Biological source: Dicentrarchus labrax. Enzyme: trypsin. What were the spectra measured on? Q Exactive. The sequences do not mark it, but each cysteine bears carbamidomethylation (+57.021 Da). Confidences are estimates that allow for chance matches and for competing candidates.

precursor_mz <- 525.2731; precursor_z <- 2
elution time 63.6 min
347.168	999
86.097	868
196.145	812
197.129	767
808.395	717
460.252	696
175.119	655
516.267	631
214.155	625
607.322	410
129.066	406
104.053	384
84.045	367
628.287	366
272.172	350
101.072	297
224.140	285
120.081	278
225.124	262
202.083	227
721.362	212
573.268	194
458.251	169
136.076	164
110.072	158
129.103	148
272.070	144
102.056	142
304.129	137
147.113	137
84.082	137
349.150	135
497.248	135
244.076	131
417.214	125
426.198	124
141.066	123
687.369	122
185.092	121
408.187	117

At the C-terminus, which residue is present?
Arginine (R).

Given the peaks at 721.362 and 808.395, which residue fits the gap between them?
Difference 87.033, in line with serine (S) (residue mass 87.032).

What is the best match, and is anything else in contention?
QLSNFLGDR
Est. probability: 0.99
Other contenders: nothing close

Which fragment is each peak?
84.045 -> immonium Q-NH3; 86.097 -> immonium L/I; 101.072 -> a1; 120.081 -> immonium F; 175.119 -> y1; 202.083 -> int SN; 214.155 -> a2; 224.140 -> b2-H2O; 225.124 -> b2-NH3; 347.168 -> y3; 349.150 -> int SNF; 426.198 -> b4-NH3; 460.252 -> y4; 516.267 -> precursor-H2O^2; 573.268 -> b5-NH3; 607.322 -> y5; 721.362 -> y6; 808.395 -> y7

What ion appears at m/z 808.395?
At m/z 808.395 the ion is y7, which denotes the last 7 residues (SNFLGDR), charge 1+.

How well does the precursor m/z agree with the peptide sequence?
From the calculated m/z, 525.2724, an error of +1.4 ppm follows.